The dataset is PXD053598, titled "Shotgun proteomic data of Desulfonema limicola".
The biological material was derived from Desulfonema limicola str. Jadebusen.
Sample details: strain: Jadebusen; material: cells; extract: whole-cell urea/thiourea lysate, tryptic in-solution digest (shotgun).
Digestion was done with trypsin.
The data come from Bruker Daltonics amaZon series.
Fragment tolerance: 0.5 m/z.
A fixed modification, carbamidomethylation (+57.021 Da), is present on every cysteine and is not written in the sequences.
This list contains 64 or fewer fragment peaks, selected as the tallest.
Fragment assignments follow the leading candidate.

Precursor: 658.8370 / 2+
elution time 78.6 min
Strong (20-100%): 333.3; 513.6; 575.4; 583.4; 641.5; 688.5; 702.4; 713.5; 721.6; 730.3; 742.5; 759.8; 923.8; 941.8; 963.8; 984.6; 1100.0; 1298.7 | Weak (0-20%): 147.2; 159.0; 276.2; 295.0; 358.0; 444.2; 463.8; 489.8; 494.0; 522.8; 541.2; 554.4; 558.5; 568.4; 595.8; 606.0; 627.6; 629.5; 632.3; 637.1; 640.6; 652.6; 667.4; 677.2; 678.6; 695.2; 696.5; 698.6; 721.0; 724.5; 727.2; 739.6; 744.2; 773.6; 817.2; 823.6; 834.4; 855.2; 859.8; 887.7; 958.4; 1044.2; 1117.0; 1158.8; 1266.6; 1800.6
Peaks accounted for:
147.2 y1+
333.3 y3+
575.4 y5+
688.5 y6+
759.8 y7+
887.7 y8+
1158.8 y11+
629.5 b7+
742.5 b8+
984.6 b10+
724.5 b8-H2O+
558.5 b6+ or y5-NH3+
Top candidate: SAEAAQALIEDAK, very strong
Modified residues: none | Formula: C55H93N15O22 | Theoretical neutral mass: 1315.6620 Da | Precursor error: -1.9 ppm | Share of listed intensity explained: 23% | Bonds covered: 7 of 12 | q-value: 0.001 | Organism: Desulfonema limicola | Residues whose order the peaks leave open: S1-A2, E3-A5, I9-E10, D11-A12